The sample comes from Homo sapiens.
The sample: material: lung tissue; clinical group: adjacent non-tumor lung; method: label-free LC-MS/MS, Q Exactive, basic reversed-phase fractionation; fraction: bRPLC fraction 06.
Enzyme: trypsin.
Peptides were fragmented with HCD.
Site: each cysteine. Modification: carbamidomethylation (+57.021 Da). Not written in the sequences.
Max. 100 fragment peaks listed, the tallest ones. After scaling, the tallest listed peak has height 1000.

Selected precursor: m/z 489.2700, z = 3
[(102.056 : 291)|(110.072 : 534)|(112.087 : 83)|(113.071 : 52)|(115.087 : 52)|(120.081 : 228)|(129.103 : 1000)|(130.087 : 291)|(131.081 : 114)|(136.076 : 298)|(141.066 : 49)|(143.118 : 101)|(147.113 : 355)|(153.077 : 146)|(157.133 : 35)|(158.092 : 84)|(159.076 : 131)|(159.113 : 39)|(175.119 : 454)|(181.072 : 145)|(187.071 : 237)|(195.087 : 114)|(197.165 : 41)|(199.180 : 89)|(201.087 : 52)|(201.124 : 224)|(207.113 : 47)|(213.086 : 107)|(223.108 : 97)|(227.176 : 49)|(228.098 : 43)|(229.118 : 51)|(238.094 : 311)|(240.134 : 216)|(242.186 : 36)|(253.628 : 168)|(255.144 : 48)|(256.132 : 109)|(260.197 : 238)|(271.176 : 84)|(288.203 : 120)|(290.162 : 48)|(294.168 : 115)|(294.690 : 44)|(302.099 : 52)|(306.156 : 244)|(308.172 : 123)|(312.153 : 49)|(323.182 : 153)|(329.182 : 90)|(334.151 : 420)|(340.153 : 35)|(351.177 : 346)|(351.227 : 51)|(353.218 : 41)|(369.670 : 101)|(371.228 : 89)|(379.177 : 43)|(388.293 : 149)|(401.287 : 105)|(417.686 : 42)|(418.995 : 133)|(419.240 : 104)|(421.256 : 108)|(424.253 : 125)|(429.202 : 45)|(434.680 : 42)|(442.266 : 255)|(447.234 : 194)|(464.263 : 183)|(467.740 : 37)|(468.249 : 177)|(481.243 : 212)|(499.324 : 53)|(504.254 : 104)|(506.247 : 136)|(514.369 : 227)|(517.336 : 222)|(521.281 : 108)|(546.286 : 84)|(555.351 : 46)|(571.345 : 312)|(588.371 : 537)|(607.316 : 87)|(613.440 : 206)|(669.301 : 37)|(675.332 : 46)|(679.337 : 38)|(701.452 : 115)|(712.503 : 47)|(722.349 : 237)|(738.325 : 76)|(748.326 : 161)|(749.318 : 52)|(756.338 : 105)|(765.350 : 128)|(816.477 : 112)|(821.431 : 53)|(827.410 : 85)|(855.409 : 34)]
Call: [+43.0058]-HGLIGEDLAEKLK
Chance of being right: 0.99
Not ruled out: none close
Mods: carbamylation on the N-terminus; Molecular formula: C64H108N18O21; Precursor mass error: -3.7 ppm; Explained intensity: 45%; Organism: Homo sapiens; Precursor neutral mass: 1464.788 Da; Order taken from the database: none
Peak assignments: 129.103: y1-H2O+ | 588.371: y5+ | 110.072: immonium H | 147.113: y1+ | 351.177: b3+ | 571.345: y5-NH3+ | 238.094: b2+ | 102.056: immonium E | 130.087: y1-NH3+ | 442.266: internal LAEK | 260.197: y2+ | 517.336: y4+ | 464.263: b4+ | 323.182: a3+ | 388.293: y3+ | 153.077: a1+ | 181.072: b1+ | 765.350: b7+ | 701.452: y6+ | 816.477: y7+ | 521.281: b5+ | 329.182: internal AEK | 371.228: internal EKL | 499.324: y4-H2O+ | 302.099: internal GED | 351.227: y6++ | 429.202: internal EDLA | 294.690: y5++ | 353.218: internal EKL-H2O | 242.186: y2-H2O+